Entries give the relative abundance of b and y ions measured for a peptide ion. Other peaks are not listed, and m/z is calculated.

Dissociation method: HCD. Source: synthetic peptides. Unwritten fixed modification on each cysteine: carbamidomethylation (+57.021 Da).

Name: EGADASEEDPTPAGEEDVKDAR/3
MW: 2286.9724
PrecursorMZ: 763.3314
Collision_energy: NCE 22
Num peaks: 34
187.071 4 b2
246.156 24 y2
258.108 6 b3
294.677 1 y5²⁺
352.190 2 y6²⁺
361.183 1 y3
373.135 9 b4
416.712 4 y7²⁺
444.173 18 b5
489.278 2 y4
509.744 7 y9²⁺
531.205 7 b6
545.262 2 y10²⁺
588.346 1 y5
593.789 47 y11²⁺
644.312 4 y12²⁺
660.247 6 b7
692.839 92 y13²⁺
703.373 2 y6
750.352 53 y14²⁺
789.290 6 b8
814.874 55 y15²⁺
832.416 2 y7
879.395 50 y16²⁺
904.317 11 b9
922.911 100 y17²⁺
958.429 26 y18²⁺
1015.943 17 y19²⁺
1018.480 3 y9
1021.919 9 b20²⁺
1051.461 4 y20²⁺
1102.417 4 b11
1186.570 7 y11
1384.670 2 y13

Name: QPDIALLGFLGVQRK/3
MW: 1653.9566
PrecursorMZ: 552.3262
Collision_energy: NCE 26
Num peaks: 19
294.185 3 y5²⁺
350.727 6 y6²⁺
424.261 1 y7²⁺
431.272 3 y3
452.772 15 y8²⁺
509.314 21 y9²⁺
530.341 4 y4
565.856 38 y10²⁺
587.362 24 y5
601.374 100 y11²⁺
657.916 7 y12²⁺
700.446 8 y6
715.430 24 y13²⁺
763.956 3 y14²⁺
808.456 2 b8
847.515 2 y7
904.536 8 y8
955.525 1 b9
1017.620 2 y9

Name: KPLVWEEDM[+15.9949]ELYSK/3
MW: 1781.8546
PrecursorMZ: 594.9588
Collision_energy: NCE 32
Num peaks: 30
147.113 29 y1
199.108 2 y3²⁺
226.155 20 b2
234.145 72 y2
312.697 6 b5²⁺
339.239 27 b3
377.218 3 b6²⁺
393.689 7 y6²⁺
397.208 73 y3
438.307 100 b4
441.740 1 b7²⁺
451.202 5 y7²⁺
499.253 3 b8²⁺
510.292 40 y4
572.771 3 b9²⁺
624.387 62 b5
637.292 3 b10²⁺
639.335 44 y5
673.284 2 y10²⁺
753.429 36 b6
786.370 19 y6
818.882 1 b13²⁺
882.472 12 b7
901.397 24 y7
997.499 13 b8
1030.440 18 y8
1144.534 3 b9
1159.482 5 y9
1273.577 5 b10
1386.661 1 b11

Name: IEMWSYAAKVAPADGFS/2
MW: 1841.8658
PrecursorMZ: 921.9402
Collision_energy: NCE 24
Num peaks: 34
243.134 26 b2
253.118 7 y2
310.140 2 y3
374.174 19 b3
425.167 4 y4
496.204 1 y5
560.254 9 b4
593.257 100 y6
647.286 7 b5
664.294 25 y7
674.342 3 b12²⁺
735.357 3 y14²⁺
763.362 5 y8
767.374 8 b14²⁺
795.885 16 b15²⁺
800.877 3 y15²⁺
810.349 6 b6
865.398 1 y16²⁺
869.419 16 b16²⁺
881.386 7 b7
891.457 19 y9
952.423 12 b8
962.494 15 y10
1033.531 20 y11
1080.518 4 b9
1179.587 17 b10
1196.595 12 y12
1250.624 58 b11
1283.627 18 y13
1347.677 2 b12
1469.706 6 y14
1533.741 7 b14
1590.762 4 b15
1600.746 3 y15

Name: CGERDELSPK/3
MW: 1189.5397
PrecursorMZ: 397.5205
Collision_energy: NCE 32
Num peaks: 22
147.113 31 y1
166.102 3 y3²⁺
218.059 3 b2
222.644 2 y4²⁺
244.166 100 y2
252.105 2 b4²⁺
309.619 4 b5²⁺
331.198 41 y3
374.140 9 b6²⁺
422.730 9 y7²⁺
430.682 3 b7²⁺
444.282 8 y4
474.198 2 b8²⁺
487.251 13 y8²⁺
503.203 2 b4
515.762 50 y9²⁺
573.324 3 y5
618.230 4 b5
688.351 2 y6
747.273 20 b6
860.357 8 b7
947.389 5 b8